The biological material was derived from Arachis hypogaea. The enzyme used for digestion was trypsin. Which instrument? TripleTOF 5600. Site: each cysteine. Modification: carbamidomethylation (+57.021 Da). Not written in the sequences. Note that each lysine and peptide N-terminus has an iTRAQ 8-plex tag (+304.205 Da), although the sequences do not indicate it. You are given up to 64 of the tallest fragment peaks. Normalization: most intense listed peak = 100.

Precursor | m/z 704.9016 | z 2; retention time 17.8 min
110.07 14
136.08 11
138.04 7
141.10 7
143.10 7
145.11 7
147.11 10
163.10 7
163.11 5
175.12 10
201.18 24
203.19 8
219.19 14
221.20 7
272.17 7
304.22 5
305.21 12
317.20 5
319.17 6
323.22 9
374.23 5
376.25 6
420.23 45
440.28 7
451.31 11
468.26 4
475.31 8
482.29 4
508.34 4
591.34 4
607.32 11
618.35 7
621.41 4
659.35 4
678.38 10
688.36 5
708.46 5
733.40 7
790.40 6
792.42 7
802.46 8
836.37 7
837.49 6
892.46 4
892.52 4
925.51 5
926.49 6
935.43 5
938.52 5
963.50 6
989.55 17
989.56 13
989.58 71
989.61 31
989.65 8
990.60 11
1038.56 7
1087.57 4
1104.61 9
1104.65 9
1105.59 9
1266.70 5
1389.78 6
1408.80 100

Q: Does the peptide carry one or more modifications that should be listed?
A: No, none to report.

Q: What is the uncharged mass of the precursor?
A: The neutral mass is 1407.789 Da, from (m/z − 1.00728) × 2.

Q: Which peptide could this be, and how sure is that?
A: {"DPTLAVVAYR": 0.95}

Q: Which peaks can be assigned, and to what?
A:
175.12 y1
892.52 y8
989.58 y9
420.23 b1
618.35 b3
802.46 b5
482.29 internal-PTLAV
136.08 imm(Y)
305.21 cleaved tag

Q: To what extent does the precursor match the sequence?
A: Taking 704.9087 as the calculated m/z, the error equals -10.1 ppm.

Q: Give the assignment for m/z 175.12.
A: The signal at m/z 175.12 corresponds to y1, namely the last residue (R), charge 1+.

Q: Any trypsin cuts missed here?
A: Zero missed sites.

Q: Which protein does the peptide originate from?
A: Clathrin heavy chain (Ahy_A07g031850, A0A445C5B9), residues 927 to 936 (shared; other genes: 4).